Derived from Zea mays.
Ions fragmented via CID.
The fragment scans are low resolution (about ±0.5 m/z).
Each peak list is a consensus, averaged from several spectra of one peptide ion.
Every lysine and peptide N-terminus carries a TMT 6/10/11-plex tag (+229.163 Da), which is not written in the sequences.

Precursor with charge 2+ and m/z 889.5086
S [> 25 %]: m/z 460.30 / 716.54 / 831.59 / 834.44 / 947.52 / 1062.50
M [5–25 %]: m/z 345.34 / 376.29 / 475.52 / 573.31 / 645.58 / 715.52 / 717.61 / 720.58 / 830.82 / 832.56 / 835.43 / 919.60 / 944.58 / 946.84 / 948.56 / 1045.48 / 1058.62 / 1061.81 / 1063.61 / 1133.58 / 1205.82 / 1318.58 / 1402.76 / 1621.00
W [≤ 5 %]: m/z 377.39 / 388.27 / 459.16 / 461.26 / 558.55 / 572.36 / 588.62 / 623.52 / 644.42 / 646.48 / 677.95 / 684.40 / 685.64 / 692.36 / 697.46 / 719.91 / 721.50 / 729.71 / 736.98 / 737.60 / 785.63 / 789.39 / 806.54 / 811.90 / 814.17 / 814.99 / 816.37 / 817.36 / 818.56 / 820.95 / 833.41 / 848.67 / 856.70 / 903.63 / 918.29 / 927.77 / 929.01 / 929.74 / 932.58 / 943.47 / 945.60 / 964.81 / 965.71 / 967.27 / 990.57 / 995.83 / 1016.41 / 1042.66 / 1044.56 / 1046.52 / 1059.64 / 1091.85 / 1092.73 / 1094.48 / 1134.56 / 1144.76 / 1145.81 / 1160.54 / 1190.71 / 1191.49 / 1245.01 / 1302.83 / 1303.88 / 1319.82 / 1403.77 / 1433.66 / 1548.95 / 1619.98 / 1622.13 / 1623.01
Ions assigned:
y1 +K	376.29
y2 +V	475.52
y4 +GI	645.58
y5 +A	716.54
y6 +N[Deamidated]	831.59
y7 +I	944.58
y8 +N	1058.62
y9 +F	1205.82
b1 +D	345.34
b2 +D	460.30
b3 +L	573.31
b4 +F	720.58
b5 +N	834.44
b6 +I	947.52
b7 +N[Deamidated]	1062.50
b8 +A	1133.58
b9 +G	1190.71
b11 +IV	1402.76
b5-NH3	817.36
b7-NH3	1045.48
a4	692.36
a5	806.54
a6	919.60
y1 M+1	377.39
b2 M+1	461.26
y4 M+1	646.48
b4 M+1	721.50
y6 M+1	832.56
b5 M+1	835.43
y7 M+1	945.60
b6 M+1	948.56
b7-NH3 M+1	1046.52
y8 M+1	1059.64
b7 M+1	1063.61
b8 M+1	1134.56
b11 M+1	1403.77
Interpretation: DDLFNIN[Deamidated]AGIVK
Reliability: 99%
Not ruled out: none in contention
Explained intensity: 74%
Residues whose order the peaks leave open: none